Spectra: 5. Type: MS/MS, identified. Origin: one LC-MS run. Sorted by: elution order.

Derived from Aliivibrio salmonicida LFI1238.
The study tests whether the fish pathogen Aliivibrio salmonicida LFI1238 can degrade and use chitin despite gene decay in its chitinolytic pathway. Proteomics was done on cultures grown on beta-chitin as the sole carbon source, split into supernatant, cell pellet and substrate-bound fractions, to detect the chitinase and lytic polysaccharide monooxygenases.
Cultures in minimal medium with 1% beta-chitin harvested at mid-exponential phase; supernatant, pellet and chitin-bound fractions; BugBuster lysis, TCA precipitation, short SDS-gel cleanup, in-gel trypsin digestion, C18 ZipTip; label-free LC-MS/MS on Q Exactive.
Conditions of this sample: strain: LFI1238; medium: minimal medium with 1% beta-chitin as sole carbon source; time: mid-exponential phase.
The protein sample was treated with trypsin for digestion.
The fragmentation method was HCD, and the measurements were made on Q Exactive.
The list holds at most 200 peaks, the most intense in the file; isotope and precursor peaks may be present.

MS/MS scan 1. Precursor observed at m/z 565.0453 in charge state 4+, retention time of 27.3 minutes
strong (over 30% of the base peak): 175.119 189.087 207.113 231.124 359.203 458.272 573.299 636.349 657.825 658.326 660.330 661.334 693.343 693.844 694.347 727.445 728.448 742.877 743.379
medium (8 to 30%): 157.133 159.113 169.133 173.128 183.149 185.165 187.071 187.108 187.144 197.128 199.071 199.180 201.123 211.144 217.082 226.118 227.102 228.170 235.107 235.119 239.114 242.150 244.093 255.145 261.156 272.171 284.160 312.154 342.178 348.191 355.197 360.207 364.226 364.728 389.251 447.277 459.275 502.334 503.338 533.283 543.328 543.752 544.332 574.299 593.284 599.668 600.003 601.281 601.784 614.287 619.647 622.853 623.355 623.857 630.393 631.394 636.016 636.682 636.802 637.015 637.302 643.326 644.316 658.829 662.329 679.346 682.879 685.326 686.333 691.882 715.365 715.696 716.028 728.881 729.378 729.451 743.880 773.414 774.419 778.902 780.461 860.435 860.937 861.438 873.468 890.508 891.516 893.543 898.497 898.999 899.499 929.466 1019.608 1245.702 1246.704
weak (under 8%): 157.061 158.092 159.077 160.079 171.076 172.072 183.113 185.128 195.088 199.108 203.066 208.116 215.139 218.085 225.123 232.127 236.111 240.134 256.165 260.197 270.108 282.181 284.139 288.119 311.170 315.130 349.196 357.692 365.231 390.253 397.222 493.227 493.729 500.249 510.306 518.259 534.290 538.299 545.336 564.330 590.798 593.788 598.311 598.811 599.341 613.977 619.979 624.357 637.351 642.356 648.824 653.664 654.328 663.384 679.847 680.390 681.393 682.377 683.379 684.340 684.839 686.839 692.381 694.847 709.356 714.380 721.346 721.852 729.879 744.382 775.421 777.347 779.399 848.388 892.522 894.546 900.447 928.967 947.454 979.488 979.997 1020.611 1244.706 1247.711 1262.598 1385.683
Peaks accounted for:
- y1+ +R, 175.119
- y2+ +P, 272.171
- y3+ +S, 359.203
- y4+ +V, 458.272
- y5+ +D, 573.299
- y6+ +S, 660.330
- y7+ +L, 773.414
- y14++, 778.902
- y15++ +Y, 860.435
- y16++ +H, 928.967
- y16+++, 619.647
- y17++ +T, 979.488
- y19+++ +SV, 715.365
- b2+ +IS, 201.123
- b5+ +VTH, 538.299
- b11++, 657.825
- b12+ +A, 1385.683
- b12++, 693.343
- b13++ +V, 742.877
- b14+++ +L, 533.283
- b16++ +SD, 900.447
- y1-NH3+, 158.092
- y2-NH3+, 255.145
- y3-NH3+, 342.178
- b2-H2O+, 183.113
- b3-H2O+, 282.181
- b11-H2O++, 648.824
- b12-H2O++, 684.340
- a2+, 173.128
- a5+, 510.306
- int(DA-CO), 159.077
- int(SV-CO), 159.113
- int(DA), 187.071
- int(SV), 187.108
- int(SD), 203.066
- int(TH), 239.114
- int(VSP), 284.160
- y3+ isotope, 360.207
- y4+ isotope, 459.275
- y5+ isotope, 574.299
- y16+++ isotope, 619.979
- b11++ isotope, 658.326
- b11++ 2nd isotope, 658.829
- y6+ isotope, 661.334
- b12-H2O++ isotope, 684.839
- b12++ isotope, 693.844
- b12++ 2nd isotope, 694.347
- b12++ 3rd isotope, 694.847
- y19+++ isotope, 715.696
- y19+++ 2nd isotope, 716.028
- b13++ isotope, 743.379
- b13++ 2nd isotope, 743.880
- b13++ 3rd isotope, 744.382
- y7+ isotope, 774.419
- y7+ 2nd isotope, 775.421
- y14++ isotope, 779.399
- y15++ isotope, 860.937
- y15++ 2nd isotope, 861.438
- y16++ isotope, 929.466
- y17++ isotope, 979.997
Sequences that fit:
1) ISVTHYVNREDAVLSDVSPR - 0.99
Matched intensity: 45%
Protein's organism: Aliivibrio salmonicida
Residues the ladder does not order: V7-D11
Probable co-eluting peptide: DTLQDAVKHPEKYPQLTIR/4 at m/z 563.81, with b2+ 217.082, y3+ 389.251, y4+ 502.334, y5+ 630.393, y6+ 727.445, y7+ 890.508, y10+ 1244.706

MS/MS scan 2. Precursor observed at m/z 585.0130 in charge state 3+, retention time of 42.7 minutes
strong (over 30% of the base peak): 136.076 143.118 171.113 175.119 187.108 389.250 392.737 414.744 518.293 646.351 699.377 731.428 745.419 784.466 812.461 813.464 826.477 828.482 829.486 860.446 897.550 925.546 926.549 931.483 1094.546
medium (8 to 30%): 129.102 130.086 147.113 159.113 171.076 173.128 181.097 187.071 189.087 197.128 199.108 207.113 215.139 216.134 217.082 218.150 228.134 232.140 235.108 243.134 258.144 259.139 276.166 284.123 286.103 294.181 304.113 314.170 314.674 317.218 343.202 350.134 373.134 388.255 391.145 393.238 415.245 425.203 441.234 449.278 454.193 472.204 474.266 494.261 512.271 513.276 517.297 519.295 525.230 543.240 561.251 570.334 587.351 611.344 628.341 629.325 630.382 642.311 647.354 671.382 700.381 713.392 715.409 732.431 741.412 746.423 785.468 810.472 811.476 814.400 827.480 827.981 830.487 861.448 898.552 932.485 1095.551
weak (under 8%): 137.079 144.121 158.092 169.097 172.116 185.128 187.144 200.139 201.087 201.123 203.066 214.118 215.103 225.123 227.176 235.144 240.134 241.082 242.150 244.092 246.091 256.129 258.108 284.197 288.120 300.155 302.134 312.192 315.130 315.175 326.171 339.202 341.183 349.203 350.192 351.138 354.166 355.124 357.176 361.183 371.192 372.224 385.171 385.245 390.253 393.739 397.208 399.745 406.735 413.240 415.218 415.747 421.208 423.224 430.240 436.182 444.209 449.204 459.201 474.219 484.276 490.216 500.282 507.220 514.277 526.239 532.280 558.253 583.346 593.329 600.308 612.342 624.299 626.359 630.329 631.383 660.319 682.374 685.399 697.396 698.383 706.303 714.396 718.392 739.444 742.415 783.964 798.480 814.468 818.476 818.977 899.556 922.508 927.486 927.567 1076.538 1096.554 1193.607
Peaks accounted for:
- y1+ +K, 147.113
- y2+ +A, 218.150
- y3+ +V, 317.218
- y3++, 159.113
- y4+ +A, 388.255
- y5+ +E, 517.297
- y6+ +L, 630.382
- y7+ +T, 731.428
- y8+ +P, 828.482
- y8++, 414.744
- y14++, 783.964
- b2+ +VS, 187.108
- b5+ +NIR, 570.334
- b6+ +E, 699.377
- b6++, 350.192
- b7+ +L, 812.461
- b7++, 406.735
- b8+ +L, 925.546
- y1-H2O+, 129.102
- y1-NH3+, 130.086
- y2-H2O+, 200.139
- y2-NH3+, 201.123
- y8-H2O+, 810.472
- y11-H2O++, 583.346
- y15-H2O++, 818.476
- b2-H2O+, 169.097
- b3-NH3+, 284.123
- b4-NH3+, 397.208
- a6+, 671.382
- a7+, 784.466
- a8+, 897.550
- int(AVA), 242.150
- int(LPT-H2O), 294.181
- int(EAV), 300.155
- int(LPT), 312.192
- int(LEA), 314.170
- int(EAVA), 371.192
- int(LEAV), 413.240
- int(TLEA), 415.218
- int(PTLE), 441.234
- int(PTLEA), 512.271
- int(NIRE), 513.276
- int(PTLEAV), 611.344
- int(LEA) isotope, 315.175
- y8++ isotope, 415.245
- y8++ 2nd isotope, 415.747
- int(NIRE) isotope, 514.277
- int(PTLEAV) isotope, 612.342
- y6+ isotope, 631.383
- b6+ isotope, 700.381
- y7+ isotope, 732.431
- a7+ isotope, 785.468
- y8-H2O+ isotope, 811.476
- b7+ isotope, 813.464
- b7+ 2nd isotope, 814.468
- y15-H2O++ isotope, 818.977
- y8+ isotope, 829.486
- y8+ 2nd isotope, 830.487
- a8+ isotope, 898.552
- a8+ 2nd isotope, 899.556
- b8+ isotope, 926.549
Sequences that fit:
1) VSNIRELLPTLEAVAK - 0.99
Matched intensity: 38%
Protein's organism: Aliivibrio salmonicida
Residues the ladder does not order: V1-S2, N3-R5
Probable co-eluting peptide: AVSTDSVYADVQELTR/3 at m/z 585.29, with b2+ 171.113, y1+ 175.119, b3+ 258.144, y2+ 276.166, y3+ 389.250, b5+ 474.219, y4+ 518.293, b6+ 561.251, y5+ 646.351, b7+ 660.319, y6+ 745.419, y7+ 860.446, y8+ 931.483, y9+ 1094.546, y10+ 1193.607

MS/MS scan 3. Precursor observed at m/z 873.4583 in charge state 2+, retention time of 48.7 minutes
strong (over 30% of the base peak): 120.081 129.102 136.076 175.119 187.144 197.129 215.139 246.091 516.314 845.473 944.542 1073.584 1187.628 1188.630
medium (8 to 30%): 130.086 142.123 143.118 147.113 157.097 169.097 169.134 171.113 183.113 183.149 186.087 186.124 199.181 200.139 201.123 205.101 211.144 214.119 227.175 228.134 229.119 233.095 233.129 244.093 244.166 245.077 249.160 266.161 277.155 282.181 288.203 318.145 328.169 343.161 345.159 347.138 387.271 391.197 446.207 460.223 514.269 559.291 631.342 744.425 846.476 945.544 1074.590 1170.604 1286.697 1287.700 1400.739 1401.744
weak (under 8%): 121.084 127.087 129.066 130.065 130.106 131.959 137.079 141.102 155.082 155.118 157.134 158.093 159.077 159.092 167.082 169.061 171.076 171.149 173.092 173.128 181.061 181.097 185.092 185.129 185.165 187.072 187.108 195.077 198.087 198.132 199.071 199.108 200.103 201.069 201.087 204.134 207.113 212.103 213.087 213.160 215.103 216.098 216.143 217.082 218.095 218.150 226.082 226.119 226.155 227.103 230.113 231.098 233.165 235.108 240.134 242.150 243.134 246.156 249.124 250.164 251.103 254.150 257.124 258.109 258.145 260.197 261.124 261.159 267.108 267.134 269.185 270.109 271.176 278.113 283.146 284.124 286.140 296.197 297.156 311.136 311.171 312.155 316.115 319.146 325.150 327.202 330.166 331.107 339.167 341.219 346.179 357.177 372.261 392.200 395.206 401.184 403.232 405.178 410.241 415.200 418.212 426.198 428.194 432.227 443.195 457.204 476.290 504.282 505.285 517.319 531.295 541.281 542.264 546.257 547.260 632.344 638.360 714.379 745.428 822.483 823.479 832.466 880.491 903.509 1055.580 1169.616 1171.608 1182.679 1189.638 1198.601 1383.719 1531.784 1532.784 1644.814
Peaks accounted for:
- y1+ +R, 175.119
- y2+ +L, 288.203
- y3+ +V, 387.271
- y4+ +E, 516.314
- y5+ +D, 631.342
- y6+ +L, 744.425
- y7+ +T, 845.473
- y8+ +V, 944.542
- y9+ +E, 1073.584
- y10+ +N, 1187.628
- y11+ +V, 1286.697
- y12+ +N, 1400.739
- y13+ +M, 1531.784
- b2+ +IT, 215.139
- b3+ +M, 346.179
- b4+ +N, 460.223
- b5+ +V, 559.291
- y1-NH3+, 158.093
- y2-NH3+, 271.176
- y9-H2O+, 1055.580
- y10-H2O+, 1169.616
- y10-NH3+, 1170.604
- y12-NH3+, 1383.719
- b2-H2O+, 197.129
- b3-H2O+, 328.169
- b4-NH3+, 443.195
- b5-H2O+, 541.281
- b5-NH3+, 542.264
- a2+, 187.144
- a4+, 432.227
- a5+, 531.295
- int(VT-CO), 173.128
- int(VT-H2O), 183.113
- int(VL-CO), 185.165
- int(NV-CO), 186.124
- int(VT), 201.123
- int(TM-CO), 205.101
- int(VL), 213.160
- int(NV), 214.119
- int(NE-CO), 216.098
- int(DE-CO), 217.082
- int(MN-CO), 218.095
- int(NE-H2O), 226.082
- int(EV), 229.119
- int(TM), 233.095
- int(NE), 244.093
- int(DE), 245.077
- int(MN), 246.091
- int(EVT-H2O), 312.155
- int(VNE-H2O), 325.150
- int(EVT), 330.166
- int(VNE), 343.161
- int(MNV), 345.159
- int(TMN), 347.138
- int(TMNV), 446.207
- int(NVNE), 457.204
- b2-H2O+ isotope, 198.132
- b2+ isotope, 216.143
- y4+ isotope, 517.319
- y5+ isotope, 632.344
- y6+ isotope, 745.428
- y7+ isotope, 846.476
- y8+ isotope, 945.544
- y9+ isotope, 1074.590
- y10-NH3+ isotope, 1171.608
- y10+ isotope, 1188.630
- y10+ 2nd isotope, 1189.638
- y11+ isotope, 1287.700
- y12+ isotope, 1401.744
- y13+ isotope, 1532.784
Sequences that fit:
1) ITMNVNEVTLDEVLR - 0.99
Matched intensity: 56%
Protein's organism: Aliivibrio salmonicida
Residues the ladder does not order: I1-T2

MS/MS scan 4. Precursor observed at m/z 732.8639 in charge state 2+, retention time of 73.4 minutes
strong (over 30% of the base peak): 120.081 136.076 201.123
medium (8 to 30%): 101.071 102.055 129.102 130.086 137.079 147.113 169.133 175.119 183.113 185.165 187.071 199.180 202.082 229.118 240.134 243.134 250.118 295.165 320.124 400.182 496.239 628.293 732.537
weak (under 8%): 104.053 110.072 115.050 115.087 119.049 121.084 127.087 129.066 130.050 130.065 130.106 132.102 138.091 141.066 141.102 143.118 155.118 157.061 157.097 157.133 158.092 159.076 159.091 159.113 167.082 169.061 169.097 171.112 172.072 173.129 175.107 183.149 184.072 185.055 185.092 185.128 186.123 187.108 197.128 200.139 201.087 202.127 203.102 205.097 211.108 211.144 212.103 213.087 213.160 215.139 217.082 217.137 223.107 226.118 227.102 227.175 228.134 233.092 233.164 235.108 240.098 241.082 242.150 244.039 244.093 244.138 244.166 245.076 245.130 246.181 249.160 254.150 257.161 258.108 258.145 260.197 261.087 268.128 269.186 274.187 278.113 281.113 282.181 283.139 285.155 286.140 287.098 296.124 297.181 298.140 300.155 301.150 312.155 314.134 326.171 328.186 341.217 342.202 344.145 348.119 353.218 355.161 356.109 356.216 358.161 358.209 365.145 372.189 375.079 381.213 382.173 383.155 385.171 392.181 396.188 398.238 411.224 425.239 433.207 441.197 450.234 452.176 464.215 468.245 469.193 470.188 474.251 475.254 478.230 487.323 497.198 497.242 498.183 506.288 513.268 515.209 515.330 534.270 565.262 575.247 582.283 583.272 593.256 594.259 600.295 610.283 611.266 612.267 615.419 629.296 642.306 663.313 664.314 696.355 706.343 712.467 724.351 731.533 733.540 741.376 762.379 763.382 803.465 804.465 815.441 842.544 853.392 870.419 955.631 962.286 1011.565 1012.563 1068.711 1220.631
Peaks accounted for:
- y1+ +L, 132.102
- y2+ +Y, 295.165
- y4+ +SN, 496.239
- y6+ +EV, 724.351
- b2+ +DL, 229.118
- b3+ +D, 344.145
- b5+ +GN, 515.209
- b6+ +L, 628.293
- b7+ +I, 741.376
- b8+ +E, 870.419
- y3-NH3+, 392.181
- y4-H2O+, 478.230
- y6-H2O+, 706.343
- b2-H2O+, 211.108
- b4-H2O+, 383.155
- b5-H2O+, 497.198
- b5-NH3+, 498.183
- b6-H2O+, 610.283
- b6-NH3+, 611.266
- b8-NH3+, 853.392
- a2+, 201.123
- a6+, 600.295
- int(VSN-H2O), 283.139
- int(GNL), 285.155
- int(DGN), 287.098
- int(VSN), 301.150
- int(NLI), 341.217
- int(IEV), 342.202
- int(LIE), 356.216
- int(SNY), 365.145
- int(GNLI), 398.238
- int(LDGN), 400.182
- int(VSNY), 464.215
- immonium E, 102.055
- immonium Y, 136.076
- immonium Y isotope, 137.079
- a2+ isotope, 202.127
- y4+ isotope, 497.242
- b6-NH3+ isotope, 612.267
- b6+ isotope, 629.296
Sequences that fit:
1) DLDGNLIEVSNYL - 0.99
Matched intensity: 35%
Protein's organism: Aliivibrio salmonicida
Residues the ladder does not order: D1-L2, G4-N5, S10-N11
Probable co-eluting peptide: EGVQEDILEILLNLKGLAVK/3 at m/z 732.10, with y1+ 147.113, b2+ 187.071, y2+ 246.181, b3+ 286.140, y5+ 487.323, y6+ 615.419, y8+ 842.544, y9+ 955.631, y10+ 1068.711

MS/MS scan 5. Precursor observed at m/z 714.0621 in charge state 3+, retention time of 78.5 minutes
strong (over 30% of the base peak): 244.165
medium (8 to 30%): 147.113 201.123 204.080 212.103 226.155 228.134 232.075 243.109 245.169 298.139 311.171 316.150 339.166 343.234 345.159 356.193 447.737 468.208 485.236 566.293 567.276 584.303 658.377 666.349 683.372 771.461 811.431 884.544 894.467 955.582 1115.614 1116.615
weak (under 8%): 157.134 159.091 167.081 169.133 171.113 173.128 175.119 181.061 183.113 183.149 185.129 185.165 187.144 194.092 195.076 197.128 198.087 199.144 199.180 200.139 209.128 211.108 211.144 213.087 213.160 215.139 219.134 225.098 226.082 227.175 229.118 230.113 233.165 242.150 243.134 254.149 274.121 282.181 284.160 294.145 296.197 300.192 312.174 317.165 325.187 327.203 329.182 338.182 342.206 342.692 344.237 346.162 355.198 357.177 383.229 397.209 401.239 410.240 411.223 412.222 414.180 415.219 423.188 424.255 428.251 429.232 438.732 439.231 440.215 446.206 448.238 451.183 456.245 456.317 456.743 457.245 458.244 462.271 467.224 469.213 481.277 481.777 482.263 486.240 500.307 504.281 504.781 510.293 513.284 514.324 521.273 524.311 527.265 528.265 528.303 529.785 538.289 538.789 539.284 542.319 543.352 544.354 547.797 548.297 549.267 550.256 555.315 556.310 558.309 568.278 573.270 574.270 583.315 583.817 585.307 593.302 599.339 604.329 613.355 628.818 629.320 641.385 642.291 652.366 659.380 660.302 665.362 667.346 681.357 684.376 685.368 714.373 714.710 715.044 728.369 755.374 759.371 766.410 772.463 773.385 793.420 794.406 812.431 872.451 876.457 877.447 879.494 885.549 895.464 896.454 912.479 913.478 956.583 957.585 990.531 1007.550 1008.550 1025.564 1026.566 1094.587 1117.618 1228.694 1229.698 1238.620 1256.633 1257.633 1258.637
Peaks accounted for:
- y1+ +K, 147.113
- y2+ +P, 244.165
- y3+ +V, 343.234
- y4+ +L, 456.317
- y5+ +S, 543.352
- y6+ +D, 658.377
- y7+ +L, 771.461
- y8+ +I, 884.544
- y9+ +A, 955.582
- y10+ +C[Carbamidomethyl], 1115.614
- y10++, 558.309
- y11+ +I, 1228.694
- b2+ +QN, 243.109
- b3+ +L, 356.193
- b4+ +E, 485.236
- b5+ +V, 584.303
- b6+ +V, 683.372
- b7+ +Q, 811.431
- b8+ +T, 912.479
- b9+ +I, 1025.564
- b11+ +C[Carbamidomethyl]A, 1256.633
- y2-H2O+, 226.155
- b2-H2O+, 225.098
- b2-NH3+, 226.082
- b3-H2O+, 338.182
- b3-NH3+, 339.166
- b4-H2O+, 467.224
- b4-NH3+, 468.208
- b5-H2O+, 566.293
- b5-NH3+, 567.276
- b6-H2O+, 665.362
- b6-NH3+, 666.349
- b7-H2O+, 793.420
- b7-NH3+, 794.406
- b8-H2O+, 894.467
- b9-H2O+, 1007.550
- b11-H2O+, 1238.620
- a5+, 556.310
- int(AI-CO), 157.134
- int(VP-CO), 169.133
- int(SL-CO), 173.128
- int(SL-H2O), 183.113
- int(AI), 185.129
- int(LV-CO), 185.165
- int(TI-CO), 187.144
- int(VP), 197.128
- int(VV), 199.144
- int(IL-CO), 199.180
- int(NL-CO), 200.139
- int(SL), 201.123
- int(C[Carbamidomethyl]A-CO), 204.080
- int(EV-H2O), 211.108
- int(QT-H2O), 212.103
- int(LV), 213.160
- int(TI), 215.139
- int(IL), 227.175
- int(NL), 228.134
- int(EV), 229.118
- int(QT), 230.113
- int(C[Carbamidomethyl]A), 232.075
- int(LE), 243.134
- int(IC[Carbamidomethyl]), 274.121
- int(SLV-H2O), 282.181
- int(LDS-H2O), 298.139
- int(SLV), 300.192
- int(VQT-H2O), 311.171
- int(LDS), 316.150
- int(VVQ), 327.203
- int(VQT), 329.182
- int(IC[Carbamidomethyl]A), 345.159
- int(NLE), 357.177
- int(DSLV), 415.219
- int(VVQT), 428.251
- int(ILDS), 429.232
- int(TIC[Carbamidomethyl]A), 446.206
- int(NLEV), 456.245
- int(IC[Carbamidomethyl]AI), 458.244
- y2+ isotope, 245.169
- int(VQT-H2O) isotope, 312.174
- y3+ isotope, 344.237
- int(IC[Carbamidomethyl]A) isotope, 346.162
- b4-NH3+ isotope, 469.213
- b4+ isotope, 486.240
- y5+ isotope, 544.354
- b5-NH3+ isotope, 568.278
- b5+ isotope, 585.307
- y6+ isotope, 659.380
- b6+ isotope, 684.376
- y7+ isotope, 772.463
- b7+ isotope, 812.431
- y8+ isotope, 885.549
- b8-H2O+ isotope, 895.464
- b8+ isotope, 913.478
- y9+ isotope, 956.583
- y9+ 2nd isotope, 957.585
- b9-H2O+ isotope, 1008.550
- b9+ isotope, 1026.566
- y10+ isotope, 1116.615
- y10+ 2nd isotope, 1117.618
- y11+ isotope, 1229.698
- b11+ isotope, 1257.633
- b11+ 2nd isotope, 1258.637
Sequences that fit:
1) QNLEVVQTIC[Carbamidomethyl]AILDSLVPK - 0.99
Matched intensity: 72%
Protein's organism: Aliivibrio salmonicida
Residues the ladder does not order: Q1-N2